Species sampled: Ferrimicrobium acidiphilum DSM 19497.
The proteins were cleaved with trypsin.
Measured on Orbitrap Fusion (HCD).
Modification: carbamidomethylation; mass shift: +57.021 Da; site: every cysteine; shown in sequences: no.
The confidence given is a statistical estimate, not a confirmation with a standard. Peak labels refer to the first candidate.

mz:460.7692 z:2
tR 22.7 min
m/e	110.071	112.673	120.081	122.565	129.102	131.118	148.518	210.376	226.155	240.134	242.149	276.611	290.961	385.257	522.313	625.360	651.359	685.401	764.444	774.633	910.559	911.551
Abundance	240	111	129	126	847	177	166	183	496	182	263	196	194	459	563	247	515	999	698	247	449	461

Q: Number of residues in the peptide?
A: 8 residues in total.

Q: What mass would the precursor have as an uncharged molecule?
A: From (m/z − 1.00728) × 2 we get 919.524 Da.

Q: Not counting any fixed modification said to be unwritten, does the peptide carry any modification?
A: No, none to report.

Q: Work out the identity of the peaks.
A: 129.102 a2, 764.444 y6, 522.313 y4, 651.359 y5, 385.257 y3, 110.071 Imm-H

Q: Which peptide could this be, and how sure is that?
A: GVIEHPLR
Reliability: high, 99%
Close rivals: n/a

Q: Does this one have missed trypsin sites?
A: No missed cleavages.